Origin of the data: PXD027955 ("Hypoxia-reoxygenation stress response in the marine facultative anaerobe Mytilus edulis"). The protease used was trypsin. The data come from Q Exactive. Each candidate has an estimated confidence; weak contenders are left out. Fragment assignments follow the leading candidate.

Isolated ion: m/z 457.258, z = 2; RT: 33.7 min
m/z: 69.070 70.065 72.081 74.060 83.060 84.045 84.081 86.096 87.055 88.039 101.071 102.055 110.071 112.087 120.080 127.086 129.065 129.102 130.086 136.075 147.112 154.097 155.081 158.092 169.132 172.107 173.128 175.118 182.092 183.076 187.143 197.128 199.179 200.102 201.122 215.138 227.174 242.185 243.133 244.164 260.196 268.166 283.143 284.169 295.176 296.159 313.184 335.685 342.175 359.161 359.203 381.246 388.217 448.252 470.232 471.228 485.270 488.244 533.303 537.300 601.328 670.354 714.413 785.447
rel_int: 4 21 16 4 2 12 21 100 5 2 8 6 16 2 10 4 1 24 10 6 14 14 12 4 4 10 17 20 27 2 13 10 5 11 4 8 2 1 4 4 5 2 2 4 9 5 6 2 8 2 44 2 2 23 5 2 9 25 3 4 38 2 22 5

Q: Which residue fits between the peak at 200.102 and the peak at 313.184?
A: The residue mass of leucine or isoleucine (L/I) is 113.084, which matches the gap of 113.082.

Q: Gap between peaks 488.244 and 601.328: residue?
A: Difference 113.084, in line with leucine or isoleucine (L/I) (residue mass 113.084).

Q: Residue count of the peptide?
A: It contains 8 residues.

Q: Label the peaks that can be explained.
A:
175.118: y1+
359.203: y3+
488.244: y4+
601.328: y5+
714.413: y6+
785.447: y7+
200.102: b2+
313.184: b3+
158.092: y1-NH3+
342.175: y3-NH3+
470.232: y4-H2O+
182.092: b2-H2O+
183.076: b2-NH3+
295.176: b3-H2O+
296.159: b3-NH3+
537.300: b5-H2O+
101.071: a1+
172.107: a2+
448.252: parent-H2O++
199.179: internal-II-CO
215.138: internal-IE-CO
227.174: internal-II
243.133: internal-IE
70.065: imm(P)
84.045: imm(E-H2O)
86.096: imm(L/I)
102.055: imm(E)
112.087: imm(R-NH3)

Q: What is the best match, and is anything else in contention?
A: QAIIEPSR, 99%